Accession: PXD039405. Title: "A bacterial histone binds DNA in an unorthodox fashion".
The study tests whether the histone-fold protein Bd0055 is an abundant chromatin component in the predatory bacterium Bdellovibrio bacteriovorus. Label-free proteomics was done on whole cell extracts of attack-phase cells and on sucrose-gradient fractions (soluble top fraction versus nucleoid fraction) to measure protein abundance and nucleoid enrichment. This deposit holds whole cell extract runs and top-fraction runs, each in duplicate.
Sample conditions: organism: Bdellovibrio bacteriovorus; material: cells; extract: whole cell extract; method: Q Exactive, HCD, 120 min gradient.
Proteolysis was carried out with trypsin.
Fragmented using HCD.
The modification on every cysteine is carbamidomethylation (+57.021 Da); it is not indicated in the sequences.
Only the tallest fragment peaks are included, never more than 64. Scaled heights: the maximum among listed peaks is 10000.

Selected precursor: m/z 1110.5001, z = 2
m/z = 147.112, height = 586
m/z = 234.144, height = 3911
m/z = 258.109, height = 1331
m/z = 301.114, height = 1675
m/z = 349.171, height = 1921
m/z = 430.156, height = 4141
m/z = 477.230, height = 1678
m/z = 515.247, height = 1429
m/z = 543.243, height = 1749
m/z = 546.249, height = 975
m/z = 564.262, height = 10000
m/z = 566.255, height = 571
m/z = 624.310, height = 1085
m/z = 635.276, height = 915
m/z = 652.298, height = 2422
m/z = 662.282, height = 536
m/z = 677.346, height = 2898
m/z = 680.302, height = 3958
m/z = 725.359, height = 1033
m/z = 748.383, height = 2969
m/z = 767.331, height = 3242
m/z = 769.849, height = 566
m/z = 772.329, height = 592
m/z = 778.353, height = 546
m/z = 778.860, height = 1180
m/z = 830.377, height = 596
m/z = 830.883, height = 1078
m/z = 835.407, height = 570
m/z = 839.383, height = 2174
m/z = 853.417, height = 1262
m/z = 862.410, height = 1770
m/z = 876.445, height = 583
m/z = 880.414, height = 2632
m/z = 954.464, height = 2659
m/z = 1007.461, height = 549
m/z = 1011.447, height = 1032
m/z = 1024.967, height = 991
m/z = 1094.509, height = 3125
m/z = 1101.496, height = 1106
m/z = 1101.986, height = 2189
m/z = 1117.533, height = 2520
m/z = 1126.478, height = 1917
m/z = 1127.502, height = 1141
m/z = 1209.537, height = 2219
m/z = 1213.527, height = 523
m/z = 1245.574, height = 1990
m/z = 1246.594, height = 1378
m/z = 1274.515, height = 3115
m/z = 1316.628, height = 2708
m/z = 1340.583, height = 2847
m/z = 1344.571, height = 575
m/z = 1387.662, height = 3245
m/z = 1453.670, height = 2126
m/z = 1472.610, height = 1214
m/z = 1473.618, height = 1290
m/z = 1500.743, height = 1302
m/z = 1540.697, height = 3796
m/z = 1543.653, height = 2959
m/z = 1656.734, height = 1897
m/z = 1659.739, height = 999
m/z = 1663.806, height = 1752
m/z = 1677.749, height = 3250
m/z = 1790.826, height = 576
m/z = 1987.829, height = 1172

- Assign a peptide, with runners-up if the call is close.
  GDQEIHSLMDSMQAISQDSK - 0.99

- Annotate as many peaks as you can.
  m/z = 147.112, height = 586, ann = y1
m/z = 234.144, height = 3911, ann = y2
m/z = 258.109, height = 1331, ann = int(QE)
m/z = 301.114, height = 1675, ann = b3
m/z = 349.171, height = 1921, ann = y3
m/z = 430.156, height = 4141, ann = b4
m/z = 477.230, height = 1678, ann = y4
m/z = 515.247, height = 1429, ann = a5
m/z = 543.243, height = 1749, ann = b5
m/z = 546.249, height = 975, ann = y5-H2O
m/z = 564.262, height = 10000, ann = y5
m/z = 566.255, height = 571, ann = n/a
m/z = 624.310, height = 1085, ann = n/a
m/z = 635.276, height = 915, ann = n/a
m/z = 652.298, height = 2422, ann = n/a
m/z = 662.282, height = 536, ann = b6-H2O
m/z = 677.346, height = 2898, ann = y6
m/z = 680.302, height = 3958, ann = b6
m/z = 725.359, height = 1033, ann = n/a
m/z = 748.383, height = 2969, ann = y7
m/z = 767.331, height = 3242, ann = b7
m/z = 769.849, height = 566, ann = n/a
m/z = 772.329, height = 592, ann = b14²⁺
m/z = 778.353, height = 546, ann = n/a
m/z = 778.860, height = 1180, ann = n/a
m/z = 830.377, height = 596, ann = y15-H2O²⁺
m/z = 830.883, height = 1078, ann = y15-H2O²⁺ iso1
m/z = 835.407, height = 570, ann = n/a
m/z = 839.383, height = 2174, ann = y15²⁺
m/z = 853.417, height = 1262, ann = n/a
m/z = 862.410, height = 1770, ann = b8-H2O
m/z = 876.445, height = 583, ann = y8
m/z = 880.414, height = 2632, ann = b8
m/z = 954.464, height = 2659, ann = n/a
m/z = 1007.461, height = 549, ann = n/a
m/z = 1011.447, height = 1032, ann = b9
m/z = 1024.967, height = 991, ann = n/a
m/z = 1094.509, height = 3125, ann = y10
m/z = 1101.496, height = 1106, ann = precursor-H2O²⁺
m/z = 1101.986, height = 2189, ann = precursor-NH3²⁺
m/z = 1117.533, height = 2520, ann = n/a
m/z = 1126.478, height = 1917, ann = b10
m/z = 1127.502, height = 1141, ann = n/a
m/z = 1209.537, height = 2219, ann = y11
m/z = 1213.527, height = 523, ann = b11
m/z = 1245.574, height = 1990, ann = n/a
m/z = 1246.594, height = 1378, ann = n/a
m/z = 1274.515, height = 3115, ann = n/a
m/z = 1316.628, height = 2708, ann = n/a
m/z = 1340.583, height = 2847, ann = y12
m/z = 1344.571, height = 575, ann = b12
m/z = 1387.662, height = 3245, ann = n/a
m/z = 1453.670, height = 2126, ann = y13
m/z = 1472.610, height = 1214, ann = b13
m/z = 1473.618, height = 1290, ann = b13 iso1
m/z = 1500.743, height = 1302, ann = n/a
m/z = 1540.697, height = 3796, ann = y14
m/z = 1543.653, height = 2959, ann = b14
m/z = 1656.734, height = 1897, ann = b15
m/z = 1659.739, height = 999, ann = y15-H2O
m/z = 1663.806, height = 1752, ann = n/a
m/z = 1677.749, height = 3250, ann = y15
m/z = 1790.826, height = 576, ann = y16
m/z = 1987.829, height = 1172, ann = n/a

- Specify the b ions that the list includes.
  b3, b4, b5, b6, b7, b8, b9, b10, b11, b12, b13, b14 and b15.

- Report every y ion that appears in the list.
  y1, y2, y3, y4, y5, y6, y7, y8, y10, y11, y12, y13, y14, y15 and y16.

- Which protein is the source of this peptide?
  Methyl-accepting chemotaxis protein (mcpA, Q6URH8, Bdellovibrio bacteriovorus), residues 254 to 273.